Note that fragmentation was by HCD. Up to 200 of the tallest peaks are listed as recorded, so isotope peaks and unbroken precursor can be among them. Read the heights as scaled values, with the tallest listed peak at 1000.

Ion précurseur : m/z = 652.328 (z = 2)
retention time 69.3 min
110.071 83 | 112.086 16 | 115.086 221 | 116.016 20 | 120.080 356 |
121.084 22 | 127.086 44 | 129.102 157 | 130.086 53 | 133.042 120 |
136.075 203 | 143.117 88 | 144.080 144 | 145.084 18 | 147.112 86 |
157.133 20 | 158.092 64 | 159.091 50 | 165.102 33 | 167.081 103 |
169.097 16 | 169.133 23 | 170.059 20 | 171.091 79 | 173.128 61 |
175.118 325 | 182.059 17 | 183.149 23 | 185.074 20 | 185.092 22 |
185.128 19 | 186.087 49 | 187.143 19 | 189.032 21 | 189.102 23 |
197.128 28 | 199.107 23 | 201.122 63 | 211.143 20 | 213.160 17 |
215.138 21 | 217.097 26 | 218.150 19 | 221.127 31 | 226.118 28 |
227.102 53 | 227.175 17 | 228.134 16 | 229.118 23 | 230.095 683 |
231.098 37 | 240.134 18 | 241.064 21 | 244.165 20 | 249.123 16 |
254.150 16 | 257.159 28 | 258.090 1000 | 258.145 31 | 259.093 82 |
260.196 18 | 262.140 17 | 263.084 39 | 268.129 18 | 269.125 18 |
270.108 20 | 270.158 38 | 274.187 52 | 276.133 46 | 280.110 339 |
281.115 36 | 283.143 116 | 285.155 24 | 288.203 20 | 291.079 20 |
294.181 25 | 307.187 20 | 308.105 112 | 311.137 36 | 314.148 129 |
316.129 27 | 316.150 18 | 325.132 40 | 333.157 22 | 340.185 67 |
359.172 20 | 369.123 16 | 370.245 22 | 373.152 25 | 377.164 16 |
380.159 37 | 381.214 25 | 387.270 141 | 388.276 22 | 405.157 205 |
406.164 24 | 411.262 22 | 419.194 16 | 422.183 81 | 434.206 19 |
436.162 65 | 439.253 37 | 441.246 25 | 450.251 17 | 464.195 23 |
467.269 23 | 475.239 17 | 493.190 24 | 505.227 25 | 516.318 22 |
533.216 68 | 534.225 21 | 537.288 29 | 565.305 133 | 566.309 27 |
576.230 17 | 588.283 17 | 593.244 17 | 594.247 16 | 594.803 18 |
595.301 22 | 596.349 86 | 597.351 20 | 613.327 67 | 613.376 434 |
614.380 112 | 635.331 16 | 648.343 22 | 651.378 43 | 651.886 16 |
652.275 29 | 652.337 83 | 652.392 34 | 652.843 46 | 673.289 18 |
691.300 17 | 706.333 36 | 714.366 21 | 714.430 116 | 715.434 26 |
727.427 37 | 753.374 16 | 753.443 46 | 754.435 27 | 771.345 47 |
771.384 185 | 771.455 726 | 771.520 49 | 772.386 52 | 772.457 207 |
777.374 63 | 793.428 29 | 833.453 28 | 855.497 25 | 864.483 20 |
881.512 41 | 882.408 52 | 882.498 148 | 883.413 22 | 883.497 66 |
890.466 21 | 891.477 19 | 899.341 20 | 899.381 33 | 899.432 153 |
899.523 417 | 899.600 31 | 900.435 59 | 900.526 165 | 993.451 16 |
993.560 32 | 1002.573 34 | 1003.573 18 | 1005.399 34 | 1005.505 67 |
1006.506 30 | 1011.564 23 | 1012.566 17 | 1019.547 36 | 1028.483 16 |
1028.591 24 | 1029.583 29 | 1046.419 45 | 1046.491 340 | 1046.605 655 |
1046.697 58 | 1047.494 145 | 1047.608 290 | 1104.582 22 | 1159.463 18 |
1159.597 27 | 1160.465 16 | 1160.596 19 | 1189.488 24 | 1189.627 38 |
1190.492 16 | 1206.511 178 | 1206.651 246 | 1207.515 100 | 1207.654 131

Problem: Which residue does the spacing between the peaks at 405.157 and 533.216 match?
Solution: Gap of 128.059 observed, consistent with residue mass 128.059 for glutamine (Q).

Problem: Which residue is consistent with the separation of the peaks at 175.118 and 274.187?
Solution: The step is 99.069; valine (V) has residue mass 99.068 and matches it.

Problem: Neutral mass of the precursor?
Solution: 1302.641 Da, from (m/z − 1.00728) × 2.

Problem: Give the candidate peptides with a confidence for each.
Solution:
- PC[+57.0215]FQGTPELVR: 99%

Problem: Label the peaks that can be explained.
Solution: 112.086 immonium R-17 | 120.080 immonium F | 121.084 immonium F iso1 | 133.042 immonium C(cam) | 158.092 y1-17 | 175.118 y1 | 230.095 a2 | 231.098 a2 iso1 | 257.159 y2-17 | 258.090 b2 | 259.093 b2 iso1 | 274.187 y2 | 307.187 y5^2+ | 333.157 internal FQG | 340.185 internal PEL | 370.245 y3-17 | 377.164 a3 | 387.270 y3 | 388.276 y3 iso1 | 405.157 b3 | 406.164 b3 iso1 | 436.162 internal C[+57.0215]FQ | 439.253 internal PELV | 441.246 y8-18^2+ | 450.251 y8^2+ | 533.216 b4

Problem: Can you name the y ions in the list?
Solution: y1, y2, y3, y5 and y8.

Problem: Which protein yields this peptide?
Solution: Pancreatic triacylglycerol lipase (PNLIP, P16233), residues 197 to 207.

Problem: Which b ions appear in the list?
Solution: b2, b3 and b4.

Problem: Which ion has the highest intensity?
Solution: For m/z 258.090, the assignment is b2: the first 2 residues (PC), charge 1+.